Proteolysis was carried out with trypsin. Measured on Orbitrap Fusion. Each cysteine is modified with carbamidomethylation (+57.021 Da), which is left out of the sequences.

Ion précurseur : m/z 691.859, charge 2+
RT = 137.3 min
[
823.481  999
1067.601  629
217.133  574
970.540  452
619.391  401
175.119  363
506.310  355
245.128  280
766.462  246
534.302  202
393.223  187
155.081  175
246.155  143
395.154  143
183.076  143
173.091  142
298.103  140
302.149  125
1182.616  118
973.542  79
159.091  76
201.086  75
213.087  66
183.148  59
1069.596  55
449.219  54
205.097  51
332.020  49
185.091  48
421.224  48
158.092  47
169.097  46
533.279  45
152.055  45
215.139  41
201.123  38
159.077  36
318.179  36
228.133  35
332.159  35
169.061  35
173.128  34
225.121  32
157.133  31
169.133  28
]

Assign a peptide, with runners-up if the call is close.
  EADPFGFILFAR - 0.99

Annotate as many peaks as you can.
ion	m/z
y1-NH3	158.09
a2	173.09
y1	175.12
b2-H2O	183.08
int DP-CO	185.09
b2	201.09
int FG	205.10
int DP	213.09
int PF-CO	217.13
int PF	245.13
y2	246.16
b3-H2O	298.10
int PFG	302.15
int GFI	318.18
y3	393.22
b4-H2O	395.15
int PFGF	449.22
y4	506.31
y9++	534.30
y5	619.39
y6	766.46
y7	823.48
y8	970.54
y9	1067.60
y10	1182.62

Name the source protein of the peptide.
beta-N-acetylhexosaminidase (SPO2502, Q5LQI8, Ruegeria pomeroyi), residues 25 to 36.

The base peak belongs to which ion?
m/z 823.481: y7, the last 7 residues (GFILFAR), charge 1+.

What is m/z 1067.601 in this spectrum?
The ion at m/z 1067.601 is y9, corresponding to the last 9 residues (PFGFILFAR), charge 1+.